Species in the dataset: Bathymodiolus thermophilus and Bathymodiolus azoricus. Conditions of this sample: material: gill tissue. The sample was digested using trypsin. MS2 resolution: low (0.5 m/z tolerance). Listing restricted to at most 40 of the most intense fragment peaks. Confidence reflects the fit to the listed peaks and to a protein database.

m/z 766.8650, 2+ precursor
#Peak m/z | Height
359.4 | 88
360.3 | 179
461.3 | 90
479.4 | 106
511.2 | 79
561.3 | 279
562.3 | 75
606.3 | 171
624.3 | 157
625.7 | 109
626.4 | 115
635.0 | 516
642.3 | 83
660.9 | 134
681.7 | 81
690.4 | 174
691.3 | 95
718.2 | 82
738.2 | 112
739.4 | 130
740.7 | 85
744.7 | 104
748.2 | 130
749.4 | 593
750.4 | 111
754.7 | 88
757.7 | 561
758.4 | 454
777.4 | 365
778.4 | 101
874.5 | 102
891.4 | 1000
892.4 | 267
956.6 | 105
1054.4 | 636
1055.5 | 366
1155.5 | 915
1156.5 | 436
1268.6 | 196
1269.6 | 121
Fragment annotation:
359.4	y3
360.3	b3-H2O
461.3	b4-H2O
479.4	b4
561.3	y5
562.3	y5 M+1
624.3	b5-H2O
635.0	y11 2+
642.3	b5
690.4	y6
691.3	y6 M+1
757.7	precursor-H2O 2+
777.4	y7
778.4	y7 M+1
891.4	y8
892.4	y8 M+1
1054.4	y9
1055.5	y9 M+1
1155.5	y10
1156.5	y10 M+1
1268.6	y11
1269.6	y11 M+1
Hits:
* YTITYNSESDALR (very high, 99%)
Modified residues: none
Molecular formula: C66H101N17O25
Precursor mass error: -0.0 ppm
Backbone bonds with an ion: 8 of 12
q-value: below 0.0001
Order taken from the database: Y1-T2, S9-D10, A11-R13